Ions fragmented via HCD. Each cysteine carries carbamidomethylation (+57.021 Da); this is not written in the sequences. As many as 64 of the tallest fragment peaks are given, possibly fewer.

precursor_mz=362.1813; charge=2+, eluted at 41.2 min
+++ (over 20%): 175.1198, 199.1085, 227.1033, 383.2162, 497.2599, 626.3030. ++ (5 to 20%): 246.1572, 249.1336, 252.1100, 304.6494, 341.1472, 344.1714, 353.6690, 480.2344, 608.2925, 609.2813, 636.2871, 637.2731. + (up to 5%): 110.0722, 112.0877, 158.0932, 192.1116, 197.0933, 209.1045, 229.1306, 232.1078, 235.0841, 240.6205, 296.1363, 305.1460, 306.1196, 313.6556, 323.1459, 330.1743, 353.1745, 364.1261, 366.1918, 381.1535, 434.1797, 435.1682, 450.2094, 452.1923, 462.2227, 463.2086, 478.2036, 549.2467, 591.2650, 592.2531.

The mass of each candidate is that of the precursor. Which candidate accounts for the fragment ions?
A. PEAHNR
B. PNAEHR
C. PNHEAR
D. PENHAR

Answer: D
Matched b and y ions by option: 7 for A, 4 for B, 6 for C and 11 for D.

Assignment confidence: 0.98
Annotation: [(110.0722, "Imm-H"), (112.0877, "Imm-R-NH3"), (158.0932, "y1-NH3"), (175.1198, "y1"), (199.1085, "a2"), (209.1045, "internal-HA"), (227.1033, "b2"), (229.1306, "y2-NH3"), (240.6205, "y4-NH3++"), (246.1572, "y2"), (249.1336, "y4++"), (252.1100, "internal-NH"), (304.6494, "y5-H2O++"), (313.6556, "y5++"), (323.1459, "internal-NHA"), (341.1472, "b3"), (353.1745, "parent-H2O++"), (353.6690, "parent-NH3++"), (366.1918, "y3-NH3"), (381.1535, "internal-ENH"), (383.2162, "y3"), (450.2094, "a4"), (452.1923, "internal-ENHA"), (478.2036, "b4"), (480.2344, "y4-NH3"), (497.2599, "y4"), (549.2467, "b5"), (608.2925, "y5-H2O"), (609.2813, "y5-NH3"), (626.3030, "y5")]